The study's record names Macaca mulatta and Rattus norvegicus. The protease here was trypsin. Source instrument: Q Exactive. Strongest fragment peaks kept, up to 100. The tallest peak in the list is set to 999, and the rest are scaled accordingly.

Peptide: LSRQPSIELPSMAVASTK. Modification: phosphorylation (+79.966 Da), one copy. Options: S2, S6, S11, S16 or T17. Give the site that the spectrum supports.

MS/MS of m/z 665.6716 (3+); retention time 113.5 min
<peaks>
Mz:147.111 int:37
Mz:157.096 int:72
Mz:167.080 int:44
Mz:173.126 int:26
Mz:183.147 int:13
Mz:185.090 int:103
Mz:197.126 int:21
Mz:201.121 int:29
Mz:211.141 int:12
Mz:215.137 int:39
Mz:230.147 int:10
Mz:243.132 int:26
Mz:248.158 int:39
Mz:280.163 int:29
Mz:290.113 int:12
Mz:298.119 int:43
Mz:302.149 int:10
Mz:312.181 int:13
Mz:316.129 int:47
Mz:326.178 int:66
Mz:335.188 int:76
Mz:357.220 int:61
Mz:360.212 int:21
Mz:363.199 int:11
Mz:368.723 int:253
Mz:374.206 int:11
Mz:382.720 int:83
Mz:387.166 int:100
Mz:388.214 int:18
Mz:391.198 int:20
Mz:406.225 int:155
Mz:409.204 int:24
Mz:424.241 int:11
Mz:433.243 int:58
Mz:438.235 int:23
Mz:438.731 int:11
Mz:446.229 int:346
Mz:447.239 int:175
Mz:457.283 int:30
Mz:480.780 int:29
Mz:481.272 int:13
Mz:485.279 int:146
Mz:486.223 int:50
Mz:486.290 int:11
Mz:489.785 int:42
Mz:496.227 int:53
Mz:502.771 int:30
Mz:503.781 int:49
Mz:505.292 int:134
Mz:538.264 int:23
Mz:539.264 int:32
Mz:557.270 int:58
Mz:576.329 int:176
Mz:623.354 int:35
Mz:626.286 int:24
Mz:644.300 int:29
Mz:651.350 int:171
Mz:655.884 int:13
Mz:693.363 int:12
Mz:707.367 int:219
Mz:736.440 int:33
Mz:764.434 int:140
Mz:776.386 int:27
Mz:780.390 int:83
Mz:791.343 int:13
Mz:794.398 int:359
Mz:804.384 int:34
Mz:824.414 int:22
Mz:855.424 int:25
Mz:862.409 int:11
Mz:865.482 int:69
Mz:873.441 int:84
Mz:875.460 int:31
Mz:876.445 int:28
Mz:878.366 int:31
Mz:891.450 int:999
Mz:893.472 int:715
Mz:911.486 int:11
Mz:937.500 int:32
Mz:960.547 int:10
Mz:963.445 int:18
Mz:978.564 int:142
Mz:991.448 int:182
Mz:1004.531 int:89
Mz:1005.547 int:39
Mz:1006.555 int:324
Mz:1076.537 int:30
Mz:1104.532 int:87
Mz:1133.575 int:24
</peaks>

b2 at 201.121, b3 at 357.220 and b4 at 485.279: consistent with S6, not with S2. y9(2+) at 446.229, y8 at 794.398 and y9 at 891.450 can be explained by S6 but not by S11. Ion(s) y9(2+) at 446.229, y8 at 794.398 and y9 at 891.450: match for S6, no match for S16. S6 carries the modification: LSRQPS[+79.9663]IELPSMAVASTK.

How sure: high, 99%
Ions assigned: 147.11 -> y1, 157.10 -> internal-PS-28, 167.08 -> internal-PS-18, 173.13 -> a2, 183.15 -> internal-LP-28, 185.09 -> internal-PS, 201.12 -> b2, 211.14 -> internal-LP, 215.14 -> internal-IE-28, 230.15 -> y2-18, 243.13 -> internal-IE, 248.16 -> y2, 290.11 -> internal-SMA, 298.12 -> internal-PSM-18, 302.15 -> internal-MAV, 316.13 -> internal-PSM, 326.18 -> b6-98(2+), 335.19 -> y3, 357.22 -> b3, 382.72 -> b7-98(2+), 387.17 -> internal-PSMA, 388.21 -> y4-18, 406.23 -> y4, 446.23 -> y9(2+), 447.24 -> b8-98(2+), 457.28 -> a4, 485.28 -> b4, 496.23 -> b8(2+), 502.77 -> y10(2+), 503.78 -> b9-98(2+), 505.29 -> y5, 557.27 -> internal-PSMAVA, 576.33 -> y6, 651.35 -> b6-98, 707.37 -> y7, 764.43 -> b7-98, 776.39 -> y8-18, 794.40 -> y8, 862.41 -> b7, 873.44 -> y9-18, 891.45 -> y9, 893.47 -> b8-98, 991.45 -> b8, 1004.53 -> y10, 1006.56 -> b9-98, 1076.54 -> a9, 1104.53 -> b9, 1133.58 -> y11